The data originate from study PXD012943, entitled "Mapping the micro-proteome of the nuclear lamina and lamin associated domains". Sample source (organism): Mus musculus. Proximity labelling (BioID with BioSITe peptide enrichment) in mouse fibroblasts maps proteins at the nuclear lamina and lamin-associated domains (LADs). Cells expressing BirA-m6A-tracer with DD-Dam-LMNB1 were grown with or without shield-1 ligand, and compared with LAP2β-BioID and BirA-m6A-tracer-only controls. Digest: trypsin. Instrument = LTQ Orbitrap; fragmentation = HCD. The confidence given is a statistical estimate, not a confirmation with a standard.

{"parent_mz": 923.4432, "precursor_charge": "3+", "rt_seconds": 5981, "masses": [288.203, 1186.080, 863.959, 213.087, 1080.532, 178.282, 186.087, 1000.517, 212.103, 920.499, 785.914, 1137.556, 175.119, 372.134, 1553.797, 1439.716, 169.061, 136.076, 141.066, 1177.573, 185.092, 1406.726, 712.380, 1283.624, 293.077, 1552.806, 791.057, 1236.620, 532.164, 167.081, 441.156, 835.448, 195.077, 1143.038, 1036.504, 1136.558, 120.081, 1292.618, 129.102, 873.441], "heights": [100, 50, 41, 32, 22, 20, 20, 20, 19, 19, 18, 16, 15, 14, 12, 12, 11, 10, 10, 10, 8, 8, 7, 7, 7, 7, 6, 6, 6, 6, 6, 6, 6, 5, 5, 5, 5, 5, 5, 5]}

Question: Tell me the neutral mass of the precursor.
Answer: It is 2767.308 Da, since (m/z − 1.00728) × 3 gives that value.

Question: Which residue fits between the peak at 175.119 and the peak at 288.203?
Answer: The two peaks differ by 113.084; this matches leucine or isoleucine (L/I), residue mass 113.084.

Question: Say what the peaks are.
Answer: y2 = 288.203, y20(2+) = 1186.080, y15(2+) = 863.959, int(PD) = 213.087, y18(2+) = 1080.532, b2 = 186.087, y17(2+) = 1000.517, int(NP) = 212.103, y16(2+) = 920.499, y13(2+) = 785.914, y19(2+) = 1137.556, y1 = 175.119, int(PNC(+57.02)) = 372.134, y13-NH3 = 1553.797, b2-NH3 = 169.061, Imm-Y = 136.076, y20-NH3(2+) = 1177.573, int(PD-CO) = 185.092, y12-NH3 = 1406.726, y12(2+) = 712.380, y13-H2O = 1552.806, y10-NH3 = 1236.620, int(PNC(+57.02)C(+57.02)) = 532.164, y14(2+) = 835.448, y8-NH3 = 1036.504, Imm-F = 120.081, y7-NH3 = 873.441

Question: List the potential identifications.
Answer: ANPDPNC(+57.02)C(+57.02)LGVFGLSLYTTERDLR
Reliability: very strong

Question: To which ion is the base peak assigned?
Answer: Assignment for m/z 288.203: y2, i.e. the last 2 residues (LR), charge 1+.

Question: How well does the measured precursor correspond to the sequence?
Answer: That is an error of +0.7 ppm, since the calculated m/z is 923.4425.